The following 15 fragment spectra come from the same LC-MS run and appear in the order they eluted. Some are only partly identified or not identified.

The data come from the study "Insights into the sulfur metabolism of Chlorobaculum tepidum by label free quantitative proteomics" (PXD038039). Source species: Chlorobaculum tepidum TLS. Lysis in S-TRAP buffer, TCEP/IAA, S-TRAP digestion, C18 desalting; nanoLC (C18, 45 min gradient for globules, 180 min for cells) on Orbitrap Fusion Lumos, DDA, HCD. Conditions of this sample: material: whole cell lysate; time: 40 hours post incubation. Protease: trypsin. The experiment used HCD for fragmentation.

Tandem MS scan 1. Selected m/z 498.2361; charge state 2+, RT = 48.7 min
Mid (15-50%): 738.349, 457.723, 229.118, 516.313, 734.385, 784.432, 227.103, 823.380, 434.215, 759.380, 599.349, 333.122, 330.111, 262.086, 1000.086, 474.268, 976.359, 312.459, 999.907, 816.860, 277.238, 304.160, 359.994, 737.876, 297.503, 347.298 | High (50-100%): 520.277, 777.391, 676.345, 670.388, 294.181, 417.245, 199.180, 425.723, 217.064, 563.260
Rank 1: ATM[Oxidation]IEQMR
Confidence: strong
Fragment annotation: y_3 (434.215), y_4 (563.260), y_5 (676.345), y_6-CH4SO (759.380), y_6 (823.380)

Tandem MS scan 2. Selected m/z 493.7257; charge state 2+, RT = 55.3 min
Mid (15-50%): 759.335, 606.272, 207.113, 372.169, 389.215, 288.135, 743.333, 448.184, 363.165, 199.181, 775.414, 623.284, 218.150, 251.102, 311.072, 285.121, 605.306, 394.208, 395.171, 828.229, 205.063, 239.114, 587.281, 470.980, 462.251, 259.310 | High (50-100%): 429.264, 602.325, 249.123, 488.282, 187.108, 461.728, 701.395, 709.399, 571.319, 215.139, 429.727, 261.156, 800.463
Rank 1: M[Oxidation]GFM[Oxidation]VGNAK
Confidence: strong
Fragment annotation: b_2 (205.063), y_2 (218.150), b_3-CH4SO (288.135), y_4 (389.215), prec-CH4SO^2 (461.728), y_5 (488.282), y_6-CH4SO (571.319), y_8-CH4SO (775.414)

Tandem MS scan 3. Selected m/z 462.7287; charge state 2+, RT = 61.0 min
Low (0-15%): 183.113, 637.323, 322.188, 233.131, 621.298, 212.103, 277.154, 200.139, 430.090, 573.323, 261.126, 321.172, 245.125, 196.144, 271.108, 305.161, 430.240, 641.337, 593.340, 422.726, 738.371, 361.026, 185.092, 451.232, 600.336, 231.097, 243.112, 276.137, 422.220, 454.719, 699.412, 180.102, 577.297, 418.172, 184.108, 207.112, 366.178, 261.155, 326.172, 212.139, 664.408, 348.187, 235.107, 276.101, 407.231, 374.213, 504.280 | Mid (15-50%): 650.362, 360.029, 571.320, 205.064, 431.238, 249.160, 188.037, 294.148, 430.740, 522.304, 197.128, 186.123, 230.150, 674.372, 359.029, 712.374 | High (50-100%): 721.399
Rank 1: WTTEIM[Oxidation]K
Confidence: strong
Fragment annotation: y_2-CH4SO (230.150), y_2-H2O (276.137), y_2 (294.148), y_3 (407.231), y_5-CH4SO (573.323), y_5 (637.323), y_6-CH4SO (674.372), y_6 (738.371)
Probably co-isolated: GM[Oxidation]AGATVFR [z=2] - b_2 (205.064), b_3 (276.101), y_2 (322.188), y_4 (522.304), y_5 (593.340), y_6 (650.362), y_7 (721.399)

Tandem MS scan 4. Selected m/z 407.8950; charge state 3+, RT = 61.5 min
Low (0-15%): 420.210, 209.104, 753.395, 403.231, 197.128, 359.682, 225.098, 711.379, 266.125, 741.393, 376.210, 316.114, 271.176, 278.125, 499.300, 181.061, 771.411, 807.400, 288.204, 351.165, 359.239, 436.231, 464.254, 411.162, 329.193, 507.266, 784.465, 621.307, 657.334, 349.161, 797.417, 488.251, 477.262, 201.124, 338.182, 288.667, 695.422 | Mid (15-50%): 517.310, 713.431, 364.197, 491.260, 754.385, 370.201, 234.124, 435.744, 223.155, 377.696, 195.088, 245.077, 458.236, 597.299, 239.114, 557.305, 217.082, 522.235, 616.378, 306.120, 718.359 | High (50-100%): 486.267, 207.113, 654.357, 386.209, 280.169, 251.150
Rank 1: LHTVPDRLDR
Confidence: very strong
Fragment annotation: a_2 (223.155), b_2 (251.150), y_4^2 (280.169), int. HTV (338.182), y_9^3 (370.201), y_6-NH3^2 (377.696), y_6^2 (386.209), y_3 (403.231), y_7^2 (435.744), y_8-H2O^2 (477.262), y_8^2 (486.267), int. PDRLD (597.299), y_5-NH3 (657.334), y_6-H2O (753.395), y_6-NH3 (754.385), y_6 (771.411)
Probably co-isolated: LQGHAPVGTAIR [z=3] - y_2 (288.204), y_3 (359.239), b_4 (436.231), b_5 (507.266), y_5 (517.310), y_6 (616.378), y_7 (713.431), y_8 (784.465)

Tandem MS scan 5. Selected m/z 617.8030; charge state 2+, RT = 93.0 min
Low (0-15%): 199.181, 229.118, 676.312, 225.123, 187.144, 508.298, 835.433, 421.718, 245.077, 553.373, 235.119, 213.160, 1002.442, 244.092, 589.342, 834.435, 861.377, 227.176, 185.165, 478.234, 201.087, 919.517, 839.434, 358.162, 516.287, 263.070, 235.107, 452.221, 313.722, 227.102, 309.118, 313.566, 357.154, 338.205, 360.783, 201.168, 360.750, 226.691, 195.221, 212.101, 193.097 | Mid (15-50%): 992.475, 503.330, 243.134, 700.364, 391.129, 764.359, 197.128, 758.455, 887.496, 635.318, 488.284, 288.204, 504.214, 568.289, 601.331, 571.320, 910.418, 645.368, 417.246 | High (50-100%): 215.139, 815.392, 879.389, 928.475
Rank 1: ELLDEM[Oxidation]AELR
Confidence: very strong
Fragment annotation: a_2 (215.139), b_2-H2O (225.123), b_2 (243.134), y_2 (288.204), b_3-H2O (338.205), int. LDE (358.162), y_3 (417.246), y_4 (488.284), y_5-CH4SO (571.320), y_5 (635.318), y_6-CH4SO (700.364), y_6 (764.359), y_7-CH4SO (815.392), y_7-H2O (861.377), y_7 (879.389), y_8-CH4SO (928.475), y_8 (992.475)

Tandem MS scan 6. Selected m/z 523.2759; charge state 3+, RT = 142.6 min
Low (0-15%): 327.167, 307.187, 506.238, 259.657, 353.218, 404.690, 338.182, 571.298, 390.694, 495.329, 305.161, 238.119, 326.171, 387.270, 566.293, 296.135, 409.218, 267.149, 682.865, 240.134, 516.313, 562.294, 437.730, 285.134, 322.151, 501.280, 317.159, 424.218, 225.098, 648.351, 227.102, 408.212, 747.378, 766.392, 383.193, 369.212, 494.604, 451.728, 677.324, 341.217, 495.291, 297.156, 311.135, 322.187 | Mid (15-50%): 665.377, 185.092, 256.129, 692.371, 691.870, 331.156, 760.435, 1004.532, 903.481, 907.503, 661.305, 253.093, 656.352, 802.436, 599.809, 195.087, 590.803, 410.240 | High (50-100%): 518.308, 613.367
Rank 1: DHGTLHFFPEVIR
Confidence: strong
Fragment annotation: a_2 (225.098), b_2 (253.093), int. HGT (296.135), y_5^2 (307.187), b_6-H2O^2 (322.151), int. PEV (326.171), b_6^2 (331.156), y_3 (387.270), b_7^2 (404.690), int. HGTL (409.218), b_5-H2O (506.238), y_4 (516.313), y_5 (613.367), b_6 (661.305), y_6 (760.435), y_7 (907.503)

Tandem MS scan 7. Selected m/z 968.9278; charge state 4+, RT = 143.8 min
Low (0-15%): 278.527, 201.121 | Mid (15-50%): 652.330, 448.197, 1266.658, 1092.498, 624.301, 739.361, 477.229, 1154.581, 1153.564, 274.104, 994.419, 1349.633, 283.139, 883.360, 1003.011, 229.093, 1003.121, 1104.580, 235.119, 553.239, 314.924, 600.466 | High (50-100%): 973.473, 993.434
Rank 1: FYHISTDEVYGSLGSEGMFSESTPYDPHSPYSASK
Confidence: weak
Fragment annotation: int. IS (201.121), int. PH (235.119), int. GSE (274.104), b_3 (448.197), y_6 (652.330), y_7 (739.361), y_9 (973.473), b_8 (993.434), b_9 (1092.498)
Probably co-isolated: GNGVQDVLTSEVLFSQDK [z=2] - b_3 (229.093), y_4 (477.229), y_5 (624.301), y_11 (1266.658)

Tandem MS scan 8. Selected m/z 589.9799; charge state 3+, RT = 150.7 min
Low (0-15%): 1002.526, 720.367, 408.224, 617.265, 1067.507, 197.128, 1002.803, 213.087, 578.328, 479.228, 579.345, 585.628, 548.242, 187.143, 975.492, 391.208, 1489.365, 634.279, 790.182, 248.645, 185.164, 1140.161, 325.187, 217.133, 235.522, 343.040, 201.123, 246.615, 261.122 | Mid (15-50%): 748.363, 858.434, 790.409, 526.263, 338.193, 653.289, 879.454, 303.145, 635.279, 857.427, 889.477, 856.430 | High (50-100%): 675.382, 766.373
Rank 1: EHGIESIIVDPGLGFGK
Confidence: strong
Fragment annotation: int. SI (201.123), int. DP (213.087), int. PGLG (325.187), y_7^2 (338.193), y_4 (408.224), b_5-H2O (548.242), y_6 (578.328), b_6-H2O (635.279), b_6 (653.289), y_7 (675.382), b_7-H2O (748.363), b_7 (766.373), y_8 (790.409), b_8 (879.454), y_9 (889.477)

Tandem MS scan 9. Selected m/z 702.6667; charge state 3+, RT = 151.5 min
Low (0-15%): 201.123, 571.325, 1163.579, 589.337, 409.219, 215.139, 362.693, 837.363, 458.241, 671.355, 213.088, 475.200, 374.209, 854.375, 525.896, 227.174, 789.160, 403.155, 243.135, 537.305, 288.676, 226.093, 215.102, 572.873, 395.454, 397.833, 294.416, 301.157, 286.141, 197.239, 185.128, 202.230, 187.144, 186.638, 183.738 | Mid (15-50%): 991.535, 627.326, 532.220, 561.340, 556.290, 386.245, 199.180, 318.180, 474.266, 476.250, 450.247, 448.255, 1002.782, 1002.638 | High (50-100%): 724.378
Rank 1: YDWGINGHGDPGIPAFSFR
Confidence: strong
Fragment annotation: y_6^2 (362.693), y_3 (409.219), y_4 (556.290), y_5 (627.326), y_6 (724.378), y_9 (991.535), y_11 (1163.579)

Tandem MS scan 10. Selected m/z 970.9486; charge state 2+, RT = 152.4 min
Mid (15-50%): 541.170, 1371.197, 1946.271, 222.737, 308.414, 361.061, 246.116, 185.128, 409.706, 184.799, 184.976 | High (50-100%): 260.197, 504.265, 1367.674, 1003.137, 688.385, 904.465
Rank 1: MSNNQFDSIESAIEDIK
Confidence: strong
Fragment annotation: y_2 (260.197), y_4 (504.265), y_6 (688.385), y_8 (904.465)

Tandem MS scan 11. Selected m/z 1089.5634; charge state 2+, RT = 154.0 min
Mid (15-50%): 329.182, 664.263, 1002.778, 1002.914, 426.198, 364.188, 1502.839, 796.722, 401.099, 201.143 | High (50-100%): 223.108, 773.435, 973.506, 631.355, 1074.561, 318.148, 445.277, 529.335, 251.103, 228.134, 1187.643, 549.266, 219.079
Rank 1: SYLNAQSNLLTAEAAWVQAK
Confidence: strong
Fragment annotation: a_2 (223.108), int. LN (228.134), b_2 (251.103), y_3-NH3 (329.182), b_3 (364.188), y_4 (445.277), b_5 (549.266), y_5 (631.355), y_7 (773.435), y_9 (973.506), y_10 (1074.561), y_11 (1187.643)

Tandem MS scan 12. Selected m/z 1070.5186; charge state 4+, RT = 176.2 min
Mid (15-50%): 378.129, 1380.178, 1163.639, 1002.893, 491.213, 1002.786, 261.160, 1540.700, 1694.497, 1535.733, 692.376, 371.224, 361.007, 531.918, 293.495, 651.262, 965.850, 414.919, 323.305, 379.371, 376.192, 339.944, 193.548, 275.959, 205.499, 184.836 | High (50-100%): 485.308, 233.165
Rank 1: LFDDIWSGSQMAVAPSFKVDISEDENAYHLDAELPGIAK
Confidence: weak
Fragment annotation: a_2 (233.165), b_2 (261.160), y_4-NH3 (371.224), b_3 (376.192), int. FDD (378.129), y_5 (485.308), b_4 (491.213), y_11 (1163.639)

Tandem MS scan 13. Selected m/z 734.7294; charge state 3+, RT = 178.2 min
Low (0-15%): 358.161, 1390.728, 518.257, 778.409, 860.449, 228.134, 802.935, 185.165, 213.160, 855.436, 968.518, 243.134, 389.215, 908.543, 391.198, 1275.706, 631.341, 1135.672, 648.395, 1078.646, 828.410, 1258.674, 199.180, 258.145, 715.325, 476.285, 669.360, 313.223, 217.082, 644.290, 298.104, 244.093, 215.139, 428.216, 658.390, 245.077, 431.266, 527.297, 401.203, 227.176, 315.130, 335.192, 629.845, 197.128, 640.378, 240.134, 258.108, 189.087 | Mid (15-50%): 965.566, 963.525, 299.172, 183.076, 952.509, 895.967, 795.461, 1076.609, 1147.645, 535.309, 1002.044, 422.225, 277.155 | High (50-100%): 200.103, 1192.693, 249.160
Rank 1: AQVLADTLDQAIGKFLENQK
Confidence: very strong
Fragment annotation: b_2-NH3 (183.076), int. VL-CO (185.165), int. DT-CO (189.087), int. TL-H2O (197.128), b_2 (200.103), int. VL (213.160), int. TL (215.139), int. DT (217.082), int. QV (228.134), int. LE (243.134), int. DQ (244.093), y_2-NH3 (258.145), b_3 (299.172), int. DQA (315.130), y_3 (389.215), int. LADT (401.203), int. LDQA (428.216), y_4 (518.257), y_11-NH3^2 (629.845), y_5 (631.341), y_6 (778.409), y_14^2 (802.935), y_15^2 (860.449), y_16^2 (895.967), y_17^2 (952.509), y_8 (963.525), y_18^2 (1002.044), y_9 (1076.609), y_10 (1147.645), y_11-NH3 (1258.674), y_11 (1275.706), y_12 (1390.728)
Probably co-isolated: YLGGLGLFILSTSK [z=2] - b_2 (277.155), y_3 (335.192), b_4 (391.198), y_4 (422.225), y_5 (535.309), y_6 (648.395), y_7 (795.461), y_8 (908.543), y_9 (965.566), y_10 (1078.646), y_11 (1135.672), y_12 (1192.693)

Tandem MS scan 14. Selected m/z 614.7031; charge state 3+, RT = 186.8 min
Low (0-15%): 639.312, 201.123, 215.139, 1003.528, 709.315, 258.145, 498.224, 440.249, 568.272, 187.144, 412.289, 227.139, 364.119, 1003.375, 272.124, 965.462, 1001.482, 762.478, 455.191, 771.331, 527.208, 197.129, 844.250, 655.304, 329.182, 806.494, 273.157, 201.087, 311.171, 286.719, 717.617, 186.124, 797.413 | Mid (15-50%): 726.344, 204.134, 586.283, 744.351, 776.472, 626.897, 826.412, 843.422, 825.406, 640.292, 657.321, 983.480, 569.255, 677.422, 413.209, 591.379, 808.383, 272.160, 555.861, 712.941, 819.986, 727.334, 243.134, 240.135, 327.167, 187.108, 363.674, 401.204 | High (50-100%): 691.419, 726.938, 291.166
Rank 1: RIRPFLTLLAAEAVSGK
Confidence: strong
Fragment annotation: y_2-H2O (186.124), y_2-NH3 (187.108), y_2 (204.134), int. AVS-H2O (240.135), int. AVS (258.145), int. AAE (272.124), y_3-H2O (273.157), y_3 (291.166), b_9^2 (555.861), b_10^2 (591.379), b_11^2 (626.897), b_12^2 (691.419), b_13^2 (726.938), b_14^2 (776.472), b_15^2 (819.986)

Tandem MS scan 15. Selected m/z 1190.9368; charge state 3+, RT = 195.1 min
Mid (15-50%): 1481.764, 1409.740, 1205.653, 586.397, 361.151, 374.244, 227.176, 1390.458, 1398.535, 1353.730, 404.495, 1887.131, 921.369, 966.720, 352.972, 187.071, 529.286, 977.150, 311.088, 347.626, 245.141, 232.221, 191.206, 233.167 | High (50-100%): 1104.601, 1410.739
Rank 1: ILFLVGGEGGFTDAEVADAVEAGFTPLSFGESVLR
Confidence: weak
Fragment annotation: b_2 (227.176), b_3 (374.244), b_5 (586.397), y_10 (1104.601), y_11 (1205.653), y_13 (1409.740)